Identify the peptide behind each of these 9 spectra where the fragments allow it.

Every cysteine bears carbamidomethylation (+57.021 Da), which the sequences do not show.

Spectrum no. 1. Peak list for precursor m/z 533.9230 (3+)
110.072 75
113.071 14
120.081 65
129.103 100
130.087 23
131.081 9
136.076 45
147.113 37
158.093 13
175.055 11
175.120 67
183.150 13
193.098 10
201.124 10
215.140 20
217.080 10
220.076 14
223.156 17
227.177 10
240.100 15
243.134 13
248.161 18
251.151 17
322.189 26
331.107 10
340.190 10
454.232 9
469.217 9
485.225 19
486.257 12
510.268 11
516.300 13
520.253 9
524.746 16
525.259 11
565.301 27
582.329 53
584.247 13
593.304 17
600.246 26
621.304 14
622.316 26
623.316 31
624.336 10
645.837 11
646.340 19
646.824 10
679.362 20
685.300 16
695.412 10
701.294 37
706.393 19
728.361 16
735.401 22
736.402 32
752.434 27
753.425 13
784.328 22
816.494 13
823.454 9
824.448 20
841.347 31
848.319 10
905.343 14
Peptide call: KPLENLGM[Oxidation]TDM[Dioxidation]FR
Est. probability: 0.90
Could also be: none
Formula: C67H110N18O23S2 | Monoisotopic mass: 1598.7433 Da | Taxon: Homo sapiens | Neutral mass: 1598.747 Da
Identified fragments: y1 at 175.120, y2 at 322.189, y3 at 485.225, y4 at 600.246, y5 at 701.294, y6 at 848.319, y7 at 905.343, b5 at 582.329, b6 at 695.412, b7 at 752.434, y1-NH3 at 158.093, y6-CH4SO at 784.328, b5-NH3 at 565.301, b7-NH3 at 735.401, int(PLE) at 340.190, int(PLEN) at 454.232, int(PLENLG) at 624.336, imm. F at 120.081

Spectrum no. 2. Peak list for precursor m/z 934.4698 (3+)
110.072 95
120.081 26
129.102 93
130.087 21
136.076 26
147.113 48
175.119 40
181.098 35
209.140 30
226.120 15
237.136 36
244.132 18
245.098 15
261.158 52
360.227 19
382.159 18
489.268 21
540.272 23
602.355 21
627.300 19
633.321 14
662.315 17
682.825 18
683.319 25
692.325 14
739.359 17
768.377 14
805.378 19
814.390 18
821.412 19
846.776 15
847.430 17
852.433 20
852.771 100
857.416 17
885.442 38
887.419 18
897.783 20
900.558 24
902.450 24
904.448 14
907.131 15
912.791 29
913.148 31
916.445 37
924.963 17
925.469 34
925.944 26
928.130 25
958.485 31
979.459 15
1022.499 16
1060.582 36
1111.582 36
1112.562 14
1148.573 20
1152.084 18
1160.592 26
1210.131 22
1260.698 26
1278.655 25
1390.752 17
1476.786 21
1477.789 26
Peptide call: M[Oxidation]PHVQYIHTEASESLCGLKLEVNK isolated at M+2
Est. probability: 0.90
Could also be: MP[Oxidation]HVQYIHTEASESLCGLKLEVNK isolated at M+2 0.05
The fragments leave the site open.
Formula: C121H195N33O39S2 | Monoisotopic mass: 2798.3731 Da | Taxon: Homo sapiens | Neutral mass: 2800.388 Da (M+2 peak)
Identified fragments under the best match: y1 at 147.113, y2 at 261.158, y3 at 360.227, y4 at 489.268, y5 at 602.355, y8 at 900.558, y9 at 1060.582, y11 at 1260.698, y13 at 1476.786, b2 at 245.098, b3 at 382.159, b7 at 885.442, b8 at 1022.499, b11^2 at 662.315, y1-H2O at 129.102, y1-NH3 at 130.087, y2-NH3 at 244.132, b2-CH4SO at 181.098, p-NH3^3 at 928.130, imm. H at 110.072, imm. Y at 136.076, y13 13C at 1477.789

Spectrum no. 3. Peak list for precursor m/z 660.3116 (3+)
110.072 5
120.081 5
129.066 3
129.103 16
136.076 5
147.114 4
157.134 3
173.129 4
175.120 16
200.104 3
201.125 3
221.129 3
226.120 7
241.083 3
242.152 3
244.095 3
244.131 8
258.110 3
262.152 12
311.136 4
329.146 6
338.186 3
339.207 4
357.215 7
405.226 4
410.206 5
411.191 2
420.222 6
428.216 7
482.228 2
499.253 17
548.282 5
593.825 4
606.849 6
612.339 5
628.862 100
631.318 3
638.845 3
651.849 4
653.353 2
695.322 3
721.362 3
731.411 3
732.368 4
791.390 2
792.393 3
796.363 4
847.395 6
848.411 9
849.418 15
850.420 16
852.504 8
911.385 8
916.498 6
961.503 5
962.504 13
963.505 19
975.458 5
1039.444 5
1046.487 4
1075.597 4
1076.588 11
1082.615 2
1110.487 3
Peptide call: [Acetyl]-QGTVALQEAQDTM[Oxidation]QGTSR
Est. probability: 0.85
Could also be: none
Formula: C78H131N25O33S | Monoisotopic mass: 1977.9062 Da | Taxon: Homo sapiens | Neutral mass: 1977.913 Da
Identified fragments: y1 at 175.120, y2 at 262.152, y4 at 420.222, y5 at 548.282, y6 at 695.322, y7 at 796.363, y8 at 911.385, y9 at 1039.444, y10 at 1110.487, b3 at 329.146, b4 at 428.216, b5 at 499.253, b6 at 612.339, y6-CH4SO at 631.318, y7-CH4SO at 732.368, y8-CH4SO at 847.395, y9-CH4SO at 975.458, y10-CH4SO at 1046.487, b3-H2O at 311.136, b4-H2O at 410.206, b4-NH3 at 411.191, b5-NH3 at 482.228, a2 at 200.104

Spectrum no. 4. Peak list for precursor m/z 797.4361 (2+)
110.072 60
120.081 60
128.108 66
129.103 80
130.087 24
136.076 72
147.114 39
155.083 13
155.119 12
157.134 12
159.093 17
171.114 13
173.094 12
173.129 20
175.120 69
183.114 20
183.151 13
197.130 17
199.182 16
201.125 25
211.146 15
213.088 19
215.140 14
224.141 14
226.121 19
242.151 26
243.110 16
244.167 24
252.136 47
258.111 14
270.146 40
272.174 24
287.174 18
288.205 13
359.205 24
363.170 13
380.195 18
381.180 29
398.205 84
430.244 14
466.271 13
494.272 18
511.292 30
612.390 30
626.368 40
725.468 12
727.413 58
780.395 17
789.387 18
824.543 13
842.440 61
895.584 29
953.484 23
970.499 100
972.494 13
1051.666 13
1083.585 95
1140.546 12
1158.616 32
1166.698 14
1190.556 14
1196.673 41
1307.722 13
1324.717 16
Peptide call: [Acetyl]-INQLLQDTPVASPR
Est. probability: 0.60
Could also be: none
Neutral mass: 1592.858 Da
Identified fragments: y1 at 175.120, y2 at 272.174, y3 at 359.205, y4 at 430.244, y6 at 626.368, y7 at 727.413, y8 at 842.440, y9 at 970.499, y10 at 1083.585, y11 at 1196.673, y12 at 1324.717, b2 at 270.146, b3 at 398.205, b4 at 511.292, b2-H2O at 252.136, b3-H2O at 380.195, b3-NH3 at 381.180, a1 at 128.108, a2 at 242.151, int(VA) at 171.114, int(PV) at 197.130, int(NQ) at 243.110

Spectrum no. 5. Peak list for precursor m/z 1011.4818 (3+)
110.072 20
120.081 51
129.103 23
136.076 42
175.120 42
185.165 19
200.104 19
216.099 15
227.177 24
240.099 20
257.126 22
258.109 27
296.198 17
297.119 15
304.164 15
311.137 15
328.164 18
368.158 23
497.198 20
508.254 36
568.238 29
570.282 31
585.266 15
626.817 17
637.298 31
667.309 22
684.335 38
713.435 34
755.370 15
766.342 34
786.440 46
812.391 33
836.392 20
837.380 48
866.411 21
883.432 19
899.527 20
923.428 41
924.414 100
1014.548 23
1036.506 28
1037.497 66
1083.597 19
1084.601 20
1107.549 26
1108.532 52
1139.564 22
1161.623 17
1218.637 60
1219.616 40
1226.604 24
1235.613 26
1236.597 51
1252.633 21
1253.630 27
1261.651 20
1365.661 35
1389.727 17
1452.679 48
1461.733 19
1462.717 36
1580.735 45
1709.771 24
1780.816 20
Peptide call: QQGAEAVQAQQLAEGASEQALSAQ[Deamidated]EGFER
Est. probability: 0.99
Could also be: none
Formula: C125H198N38O50 | Monoisotopic mass: 3031.4119 Da | Taxon: Homo sapiens | Neutral mass: 3031.424 Da
Identified fragments: y1 at 175.120, y2 at 304.164, y4 at 508.254, y5 at 637.298, y6 at 766.342, y7 at 837.380, y8 at 924.414, y9 at 1037.497, y10 at 1108.532, y11 at 1236.597, y13 at 1452.679, y15 at 1580.735, y16 at 1709.771, y17 at 1780.816, b2 at 257.126, b6 at 585.266, b7 at 684.335, b8 at 812.391, b9 at 883.432, b11 at 1139.564, b12 at 1252.633, b2-NH3 at 240.099, b3-NH3 at 297.119, b4-NH3 at 368.158, b5-NH3 at 497.198, b6-NH3 at 568.238, b7-NH3 at 667.309, b9-NH3 at 866.411, b12-NH3 at 1235.613, int(QA) at 200.104, int(GAS) at 216.099, int(EQ) at 258.109, int(QAQ) at 328.164, imm. F at 120.081, b12 13C at 1253.630

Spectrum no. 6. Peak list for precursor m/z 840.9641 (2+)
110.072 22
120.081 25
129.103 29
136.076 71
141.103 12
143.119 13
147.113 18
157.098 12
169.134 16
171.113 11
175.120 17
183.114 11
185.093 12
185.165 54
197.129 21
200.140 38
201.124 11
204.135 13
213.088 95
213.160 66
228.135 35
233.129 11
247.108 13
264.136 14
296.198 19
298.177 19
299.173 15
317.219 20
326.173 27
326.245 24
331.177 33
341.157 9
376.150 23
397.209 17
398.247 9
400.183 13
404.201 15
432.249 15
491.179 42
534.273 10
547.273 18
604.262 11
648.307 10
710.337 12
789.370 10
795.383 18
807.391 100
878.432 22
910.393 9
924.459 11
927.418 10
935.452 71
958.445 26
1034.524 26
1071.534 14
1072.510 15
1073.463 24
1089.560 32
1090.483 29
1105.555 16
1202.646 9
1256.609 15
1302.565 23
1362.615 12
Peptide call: LVLVNALYFNGQW[Oxidation]K
Est. probability: 0.75
Could also be: none
Neutral mass: 1679.914 Da
Identified fragments: y1 at 147.113, y4 at 534.273, y5 at 648.307, y6 at 795.383, y7 at 958.445, y8 at 1071.534, y10 at 1256.609, b2 at 213.160, b3 at 326.245, y1-H2O at 129.103, y2-H2O at 331.177, a2 at 185.165, int(NAL) at 299.173, imm. F at 120.081, imm. Y at 136.076

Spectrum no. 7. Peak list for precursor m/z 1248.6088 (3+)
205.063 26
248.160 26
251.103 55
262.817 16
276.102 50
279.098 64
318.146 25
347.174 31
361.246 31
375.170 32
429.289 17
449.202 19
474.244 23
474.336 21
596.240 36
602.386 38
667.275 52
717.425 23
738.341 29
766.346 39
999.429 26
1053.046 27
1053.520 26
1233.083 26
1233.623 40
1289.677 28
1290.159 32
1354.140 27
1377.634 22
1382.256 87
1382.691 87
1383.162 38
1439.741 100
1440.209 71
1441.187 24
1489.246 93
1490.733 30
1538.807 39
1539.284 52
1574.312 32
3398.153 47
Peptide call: DYIGM[Oxidation]AVVDGQLTCVYN[Deamidated]LGDREAELQVDQILTK
Est. probability: 0.45
Could also be: DYIGM[Oxidation]AVVDGQLTCVYNLGDREAELQ[Deamidated]VDQILTK 0.15
The fragments leave the site open.
Neutral mass: 3742.805 Da
Identified fragments under the best match: y2 at 248.160, y3 at 361.246, y4 at 474.336, y5 at 602.386, y6 at 717.425, y21^2 at 1233.623, y22^2 at 1290.159, y24^2 at 1382.691, y25^2 at 1440.209, y27^2 at 1539.284, b2 at 279.098, b4 at 449.202, b5 at 596.240, b6 at 667.275, b7 at 766.346, a2 at 251.103, int(GM[Oxidation]) at 205.063, int(GM[Oxidation]A) at 276.102, int(LTC) at 375.170

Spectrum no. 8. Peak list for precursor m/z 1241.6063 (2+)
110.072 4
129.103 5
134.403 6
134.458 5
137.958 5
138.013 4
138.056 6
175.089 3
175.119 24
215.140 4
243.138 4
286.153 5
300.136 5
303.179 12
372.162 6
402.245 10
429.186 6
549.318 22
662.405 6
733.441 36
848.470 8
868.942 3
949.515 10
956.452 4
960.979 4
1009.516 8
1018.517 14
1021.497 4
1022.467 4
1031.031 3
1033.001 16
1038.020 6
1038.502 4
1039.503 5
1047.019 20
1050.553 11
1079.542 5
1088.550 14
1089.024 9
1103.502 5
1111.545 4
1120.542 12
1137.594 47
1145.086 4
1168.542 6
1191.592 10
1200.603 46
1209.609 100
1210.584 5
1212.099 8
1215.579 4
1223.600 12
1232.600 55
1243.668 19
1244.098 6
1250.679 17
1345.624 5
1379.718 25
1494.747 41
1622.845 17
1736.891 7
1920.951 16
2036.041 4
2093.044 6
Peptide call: ELM[Oxidation]GPW[Oxidation]NKDEISTTDAIFVQR
Est. probability: 0.65
Could also be: ELM[Oxidation]GP[Oxidation]WNKDEISTTDAIFVQR 0.10
The fragments leave the site open.
Neutral mass: 2481.198 Da
Identified fragments under the best match: y1 at 175.119, y2 at 303.179, y3 at 402.245, y4 at 549.318, y5 at 662.405, y6 at 733.441, y7 at 848.470, y8 at 949.515, y9 at 1050.553, y10 at 1137.594, y11 at 1250.679, y12 at 1379.718, y13 at 1494.747, y14 at 1622.845, y15 at 1736.891, y15^2 at 868.942, y17 at 2036.041, y17^2 at 1018.517, y18 at 2093.044, y18^2 at 1047.019, y19^2 at 1120.542, b2 at 243.138, b9 at 1103.502, b11 at 1345.624, y2-NH3 at 286.153, y16-H2O at 1920.951, y16-H2O^2 at 960.979, y17-H2O^2 at 1009.516, y18-H2O^2 at 1038.020, y18-NH3^2 at 1038.502, y19-CH4SO^2 at 1088.550, y19-H2O^2 at 1111.545, b3-H2O at 372.162, b4-H2O at 429.186, a2 at 215.140, p-CH4SO^2 at 1209.609, p-H2O^2 at 1232.600, int(PW[Oxidation]) at 300.136

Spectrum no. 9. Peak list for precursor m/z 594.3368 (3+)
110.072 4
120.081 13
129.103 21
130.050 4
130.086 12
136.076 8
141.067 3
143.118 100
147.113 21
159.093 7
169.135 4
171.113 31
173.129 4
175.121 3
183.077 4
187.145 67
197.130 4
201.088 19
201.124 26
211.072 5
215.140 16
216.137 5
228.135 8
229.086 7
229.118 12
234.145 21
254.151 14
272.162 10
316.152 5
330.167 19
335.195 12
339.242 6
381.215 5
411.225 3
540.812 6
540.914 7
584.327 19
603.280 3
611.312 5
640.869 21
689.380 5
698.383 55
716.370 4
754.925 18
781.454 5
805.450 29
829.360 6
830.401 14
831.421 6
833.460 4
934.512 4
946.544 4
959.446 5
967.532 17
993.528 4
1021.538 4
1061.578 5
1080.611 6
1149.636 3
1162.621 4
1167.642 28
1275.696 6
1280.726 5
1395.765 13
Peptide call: LRCALSLFLM[Dioxidation]AVNIK
Est. probability: 0.20
Could also be: KSLPVHNKTSGEVLGSK 0.05
More than one peptide fits the precursor and some of the fragments.
Neutral mass: 1779.989 Da
Identified fragments under the best match: y1 at 147.113, y8 at 967.532, y9 at 1080.611, y9^2 at 540.812, y10 at 1167.642, y10^2 at 584.327, y11 at 1280.726, y11^2 at 640.869, y1-H2O at 129.103, y1-NH3 at 130.086, y10-H2O at 1149.636, imm. F at 120.081

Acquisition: Organism(s): Homo sapiens. Cleaved with trypsin. MS used: Q Exactive HF.